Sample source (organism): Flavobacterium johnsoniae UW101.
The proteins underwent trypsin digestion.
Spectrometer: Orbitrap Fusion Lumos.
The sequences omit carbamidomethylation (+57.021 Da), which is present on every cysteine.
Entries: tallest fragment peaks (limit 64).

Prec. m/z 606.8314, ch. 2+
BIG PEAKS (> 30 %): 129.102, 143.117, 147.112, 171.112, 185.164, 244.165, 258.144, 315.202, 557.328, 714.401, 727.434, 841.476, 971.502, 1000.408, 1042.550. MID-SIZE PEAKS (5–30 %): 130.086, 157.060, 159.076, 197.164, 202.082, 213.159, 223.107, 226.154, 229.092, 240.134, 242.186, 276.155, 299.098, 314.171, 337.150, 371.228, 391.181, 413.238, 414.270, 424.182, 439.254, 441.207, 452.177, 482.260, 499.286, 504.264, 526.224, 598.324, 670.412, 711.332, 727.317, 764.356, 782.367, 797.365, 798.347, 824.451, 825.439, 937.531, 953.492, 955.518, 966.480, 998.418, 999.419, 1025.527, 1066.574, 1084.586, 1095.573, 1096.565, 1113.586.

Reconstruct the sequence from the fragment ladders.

From precursor m/z 606.8314 and charge 2+, the neutral mass comes to 1211.648 Da.

Here is the y series, read from the C-terminus and starting from water plus a proton (19.018):
y1 147.112: +128.094 = K
y2 244.165: +97.053 = P
y3 315.202: +71.037 = A
y4 414.270: +99.068 = V
y5 557.328: +143.058 = E(+14.02)
y6 670.412: +113.084 = L/I
y7 727.434: +57.022 = G
y8 841.476: +114.042 = N
y9 955.518: +114.042 = N
y10 1042.550: +87.032 = S
y11 1113.586: +71.036 = A
Beyond the last y ion, up to the whole peptide (MH+): 99.07 = V

In the b series, reading runs from the N-terminus and begins at a proton (1.007):
b2 171.112: +170.105 = a gap that may be A + V, or G + L/I (this step gives no order)
b3 258.144: +87.032 = S

The peptide assignment is VASNNGIE(me)VAPK, for which the calculated mass is 1211.651 Da. Telling L from I takes more than these masses.

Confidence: 0.90
Peak annotations: y1 at 147.112, y2 at 244.165, y3 at 315.202, y4 at 414.270, y5 at 557.328, y6 at 670.412, y7 at 727.434, y8 at 841.476, y9 at 955.518, y10 at 1042.550, y11 at 1113.586, b2 at 171.112, b3 at 258.144, y1-H2O at 129.102, y1-NH3 at 130.086, y2-H2O at 226.154, y8-NH3 at 824.451, y10-NH3 at 1025.527, y11-H2O at 1095.573, y11-NH3 at 1096.565, b3-H2O at 240.134, b6-NH3 at 526.224, b8-NH3 at 782.367, a2 at 143.117, precursor-NH3^2 at 598.324, internal AS at 159.076, internal SN at 202.082, internal NN at 229.092, internal GIE(me) at 314.171, internal GIE(me)V at 413.238